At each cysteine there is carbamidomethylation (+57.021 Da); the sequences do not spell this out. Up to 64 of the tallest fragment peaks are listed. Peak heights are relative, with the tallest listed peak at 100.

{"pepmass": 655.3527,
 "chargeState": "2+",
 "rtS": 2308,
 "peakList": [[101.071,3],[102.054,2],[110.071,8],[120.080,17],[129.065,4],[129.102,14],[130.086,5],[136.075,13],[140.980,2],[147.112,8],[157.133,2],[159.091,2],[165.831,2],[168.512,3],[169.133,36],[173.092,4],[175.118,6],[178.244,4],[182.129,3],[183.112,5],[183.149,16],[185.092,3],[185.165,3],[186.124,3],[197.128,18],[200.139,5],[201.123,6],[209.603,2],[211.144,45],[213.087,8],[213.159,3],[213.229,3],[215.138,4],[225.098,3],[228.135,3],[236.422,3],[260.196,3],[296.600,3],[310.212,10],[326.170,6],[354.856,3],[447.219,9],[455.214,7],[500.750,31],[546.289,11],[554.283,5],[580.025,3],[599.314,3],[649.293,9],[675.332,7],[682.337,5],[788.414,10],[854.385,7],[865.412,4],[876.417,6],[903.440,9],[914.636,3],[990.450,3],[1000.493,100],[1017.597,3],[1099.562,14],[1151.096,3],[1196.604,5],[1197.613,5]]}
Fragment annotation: Q immonium at 101.071, E immonium at 102.054, y1-18 at 129.102, y1-17 at 130.086, y1 at 147.112, internal PV-28 at 169.133, a2 at 183.149, internal PD-28 at 185.092, internal PV at 197.128, internal VQ-28 at 200.139, b2 at 211.144, internal PD at 213.087, internal VQ at 228.135, b3 at 310.212, internal PDL at 326.170, y4 at 447.219, internal PDLE at 455.214, y9(2+) at 500.750, y5 at 546.289, internal PDLEV at 554.283, y6 at 675.332, internal PDLEVQ at 682.337, y7 at 788.414, y8 at 903.440, y9 at 1000.493, y10 at 1099.562, y11 at 1196.604, y11 13C at 1197.613
Ranked matches: {"IPVPDLEVQGDK": "99%"}
Modified residues: none
Theoretical neutral mass: 1308.6925 Da
Explained intensity: 72%
Cleavages seen: 9 of 11
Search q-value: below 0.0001
Neutral mass: 1308.691 Da

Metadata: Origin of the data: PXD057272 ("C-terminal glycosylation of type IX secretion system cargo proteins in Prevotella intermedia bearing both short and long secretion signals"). Biological source: Prevotella intermedia ATCC 25611 = DSM 20706. Sample details: strain: ATCC 25611; medium: brain-heart infusion and tryptic soy broth with hemin, vitamin K and cysteine; time: 24 h growth. The proteins had been digested by trypsin. MS/MS acquired on Orbitrap Fusion Lumos.